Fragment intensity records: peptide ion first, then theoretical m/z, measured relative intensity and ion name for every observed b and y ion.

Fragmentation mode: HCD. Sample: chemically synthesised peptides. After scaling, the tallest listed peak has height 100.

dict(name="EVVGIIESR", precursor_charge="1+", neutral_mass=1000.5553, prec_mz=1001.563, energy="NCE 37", peaks=[(175.119,71,"y1"),(229.118,42,"b2"),(262.151,100,"y2"),(328.187,14,"b3"),(385.208,92,"b4"),(391.194,12,"y3"),(498.292,24,"b5"),(504.278,8,"y4"),(617.362,9,"y5"),(674.383,12,"y6"),(872.520,18,"y8")])

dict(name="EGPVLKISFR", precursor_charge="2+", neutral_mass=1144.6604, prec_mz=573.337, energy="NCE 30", peaks=[(175.119,13,"y1"),(187.071,4,"b2"),(284.124,8,"b3"),(322.187,3,"y2"),(382.245,6,"y6(2+)"),(383.193,11,"b4"),(409.219,25,"y3"),(431.779,2,"y7(2+)"),(480.305,69,"y8(2+)"),(496.277,9,"b5"),(508.816,72,"y9(2+)"),(522.303,54,"y4"),(624.372,1,"b6"),(650.398,100,"y5"),(737.456,4,"b7"),(763.482,84,"y6"),(824.488,1,"b8"),(862.551,16,"y7"),(959.604,8,"y8")])

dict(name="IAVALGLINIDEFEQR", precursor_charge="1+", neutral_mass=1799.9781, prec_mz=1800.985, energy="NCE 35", peaks=[(175.119,23,"y1"),(185.128,4,"b2"),(284.197,12,"b3"),(303.178,54,"y2"),(355.234,15,"b4"),(468.318,8,"b5"),(525.340,23,"b6"),(579.289,30,"y4"),(638.424,17,"b7"),(708.331,100,"y5"),(751.508,8,"b8"),(823.358,6,"y6"),(936.442,5,"y7")])

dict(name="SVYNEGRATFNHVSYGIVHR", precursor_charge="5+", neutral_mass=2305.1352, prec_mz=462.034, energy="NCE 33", peaks=[(156.593,8,"y2(2+)"),(175.119,61,"y1"),(187.108,32,"b2"),(206.127,14,"y3(2+)"),(291.180,3,"y5(2+)"),(312.178,84,"y2"),(372.711,5,"y6(2+)"),(411.246,60,"y3"),(416.227,5,"y7(2+)"),(524.330,10,"y4"),(534.291,10,"y9(2+)"),(571.969,5,"y15(3+)"),(581.352,38,"y5"),(614.983,8,"y16(3+)"),(652.998,23,"y17(3+)"),(688.821,10,"b12(2+)"),(707.352,5,"y18(3+)"),(740.375,18,"y19(3+)"),(744.415,26,"y6"),(831.447,100,"y7"),(930.516,22,"y8")])

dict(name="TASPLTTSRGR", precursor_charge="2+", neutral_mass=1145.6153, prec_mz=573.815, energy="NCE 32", peaks=[(173.092,36,"b2"),(175.119,10,"y1"),(232.140,8,"y2"),(260.124,13,"b3"),(357.177,2,"b4"),(388.242,1,"y3"),(444.257,100,"y8(2+)"),(458.248,6,"b9(2+)"),(470.261,10,"b5"),(475.274,4,"y4"),(487.773,81,"y9(2+)"),(523.291,18,"y10(2+)"),(571.309,2,"b6"),(576.321,8,"y5"),(677.369,13,"y6"),(790.453,5,"y7"),(887.506,19,"y8"),(915.489,3,"b9"),(972.511,4,"b10"),(974.538,5,"y9")])

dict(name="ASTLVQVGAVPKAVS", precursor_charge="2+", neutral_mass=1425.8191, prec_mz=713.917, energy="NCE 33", peaks=[(106.050,1,"y1"),(159.076,2,"b2"),(205.118,2,"y2"),(260.124,16,"b3"),(276.155,1,"y3"),(373.208,21,"b4"),(404.250,4,"y4"),(472.277,11,"b5"),(501.303,100,"y5"),(600.372,10,"y6"),(611.861,1,"b13(2+)"),(671.409,4,"y7"),(699.404,5,"b7"),(728.430,21,"y8"),(756.425,1,"b8"),(827.499,15,"y9"),(926.531,2,"b10"),(955.557,12,"y10"),(1054.625,9,"y11"),(1167.710,2,"y12"),(1222.715,2,"b13")])

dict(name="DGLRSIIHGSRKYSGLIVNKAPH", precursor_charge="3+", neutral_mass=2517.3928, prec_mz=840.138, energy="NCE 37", peaks=[(156.077,100,"y1"),(253.130,98,"y2"),(324.167,7,"y3"),(442.241,3,"b4"),(529.273,3,"b5"),(642.357,3,"b6"),(755.441,4,"b7"),(870.979,7,"b16(2+)"),(927.521,6,"b17(2+)"),(977.055,7,"b18(2+)"),(1034.077,11,"b19(2+)"),(1098.124,35,"b20(2+)"),(1117.137,3,"y20(2+)"),(1133.643,14,"b21(2+)")])

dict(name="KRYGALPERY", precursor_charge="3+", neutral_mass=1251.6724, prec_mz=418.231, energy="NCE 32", peaks=[(182.081,1,"y1"),(253.148,2,"b4(2+)"),(282.642,22,"y4(2+)"),(285.203,1,"b2"),(288.666,5,"b5(2+)"),(338.182,9,"y2"),(339.184,1,"y5(2+)"),(345.208,3,"b6(2+)"),(467.225,17,"y3"),(505.288,4,"b4"),(562.796,2,"y9(2+)"),(564.278,100,"y4"),(576.325,29,"b5"),(677.362,3,"y5"),(689.409,5,"b6"),(748.399,1,"y6"),(805.420,1,"y7")])